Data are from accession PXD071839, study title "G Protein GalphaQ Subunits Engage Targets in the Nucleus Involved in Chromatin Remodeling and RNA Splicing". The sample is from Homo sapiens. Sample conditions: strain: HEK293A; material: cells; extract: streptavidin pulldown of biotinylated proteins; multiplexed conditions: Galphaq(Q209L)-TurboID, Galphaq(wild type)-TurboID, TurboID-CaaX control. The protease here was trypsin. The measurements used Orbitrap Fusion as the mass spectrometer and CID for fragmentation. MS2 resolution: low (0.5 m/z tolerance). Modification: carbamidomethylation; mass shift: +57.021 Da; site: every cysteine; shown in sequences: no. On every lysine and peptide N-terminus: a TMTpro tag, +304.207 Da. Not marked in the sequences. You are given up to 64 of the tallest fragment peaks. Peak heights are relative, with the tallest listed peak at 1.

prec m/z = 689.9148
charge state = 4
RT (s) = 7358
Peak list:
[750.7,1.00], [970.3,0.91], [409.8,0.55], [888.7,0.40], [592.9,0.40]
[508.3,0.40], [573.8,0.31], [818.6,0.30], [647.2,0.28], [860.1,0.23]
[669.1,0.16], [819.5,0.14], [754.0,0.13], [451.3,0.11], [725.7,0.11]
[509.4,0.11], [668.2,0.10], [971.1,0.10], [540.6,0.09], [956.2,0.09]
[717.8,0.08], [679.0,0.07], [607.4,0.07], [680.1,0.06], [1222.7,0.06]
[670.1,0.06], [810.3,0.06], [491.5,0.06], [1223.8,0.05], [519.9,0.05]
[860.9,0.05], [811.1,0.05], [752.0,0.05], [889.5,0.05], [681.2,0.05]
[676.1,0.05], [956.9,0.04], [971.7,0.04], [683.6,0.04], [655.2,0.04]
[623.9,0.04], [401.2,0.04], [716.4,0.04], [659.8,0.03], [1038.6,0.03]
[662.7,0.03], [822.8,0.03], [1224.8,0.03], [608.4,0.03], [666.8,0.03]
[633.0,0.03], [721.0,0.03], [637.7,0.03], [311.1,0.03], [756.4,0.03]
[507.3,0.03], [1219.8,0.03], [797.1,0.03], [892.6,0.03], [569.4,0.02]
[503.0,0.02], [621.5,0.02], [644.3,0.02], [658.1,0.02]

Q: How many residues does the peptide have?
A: 18 amino acid residues.

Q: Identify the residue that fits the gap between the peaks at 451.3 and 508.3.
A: With a residue mass of 57.0, glycine (G) matches the gap of 57.0.

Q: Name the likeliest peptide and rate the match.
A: VKDGQLTVGLVGYPNVGK, firm

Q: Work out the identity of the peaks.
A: 409.8 is y5++, 451.3 is y1+, 508.3 is y2+, 509.4 is y2+ isotope, 607.4 is y3+, 608.4 is y3+ isotope, 725.7 is b8++, 754.0 is b9++, 818.6 is y5+, 819.5 is y5+ isotope, 860.1 is b11++, 888.7 is b12++, 970.3 is b13++, 1038.6 is y7+

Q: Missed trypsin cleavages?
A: Yes, 1; the enzyme did not cut after K2.

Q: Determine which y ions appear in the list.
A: y1, y2, y3, y5 and y7.

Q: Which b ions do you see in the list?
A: b8, b9, b11, b12 and b13.